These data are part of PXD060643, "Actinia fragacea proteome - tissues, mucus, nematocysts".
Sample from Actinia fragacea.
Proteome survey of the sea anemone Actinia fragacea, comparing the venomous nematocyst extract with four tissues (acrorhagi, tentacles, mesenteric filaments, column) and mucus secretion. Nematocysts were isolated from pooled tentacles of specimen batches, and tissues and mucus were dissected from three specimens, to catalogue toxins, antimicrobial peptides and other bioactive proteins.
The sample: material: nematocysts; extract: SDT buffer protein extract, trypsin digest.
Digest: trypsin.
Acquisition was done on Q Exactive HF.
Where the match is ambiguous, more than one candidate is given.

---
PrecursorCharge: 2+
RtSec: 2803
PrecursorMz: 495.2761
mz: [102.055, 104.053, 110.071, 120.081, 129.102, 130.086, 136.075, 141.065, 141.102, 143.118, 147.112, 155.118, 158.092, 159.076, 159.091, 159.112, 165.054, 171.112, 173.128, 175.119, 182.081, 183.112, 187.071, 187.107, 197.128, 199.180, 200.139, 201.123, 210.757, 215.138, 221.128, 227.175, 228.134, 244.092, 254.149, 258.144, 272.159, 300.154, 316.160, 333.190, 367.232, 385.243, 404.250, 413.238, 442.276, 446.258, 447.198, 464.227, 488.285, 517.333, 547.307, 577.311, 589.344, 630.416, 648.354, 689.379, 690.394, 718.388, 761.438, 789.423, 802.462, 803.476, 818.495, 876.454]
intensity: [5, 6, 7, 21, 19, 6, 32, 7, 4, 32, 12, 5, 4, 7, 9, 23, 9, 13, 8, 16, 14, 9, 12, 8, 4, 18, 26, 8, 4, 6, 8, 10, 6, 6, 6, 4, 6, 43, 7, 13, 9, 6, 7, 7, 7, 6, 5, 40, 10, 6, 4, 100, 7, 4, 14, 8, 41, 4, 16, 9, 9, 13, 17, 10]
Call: ADLIIMGTR
Certainty: confident
Calculated monoisotopic mass: 988.5376 Da; Share of listed intensity explained: 40%; Protein: Uncharacterized protein LOC116296726 isoform X1 (LOC116296726, A0A6P8HZ07); Order taken from the database: A1-D2, G7-T8
Ions assigned: M immonium (104.053); y1-NH3 (158.092); a2 (159.076); y1 (175.119); b2 (187.071); a3 (272.159); b3 (300.154); y3-NH3 (316.160); y3 (333.190); a4 (385.243); b4 (413.238); y4-NH3 (447.198); y4 (464.227); y5 (577.311); y6 (690.394); y7 (803.476)
Another precursor seems to contribute: NLLTTLGEK [z=2] - y1 (147.112); b2 (228.134); y4 (446.258); y5 (547.307); y6 (648.354); y7 (761.438)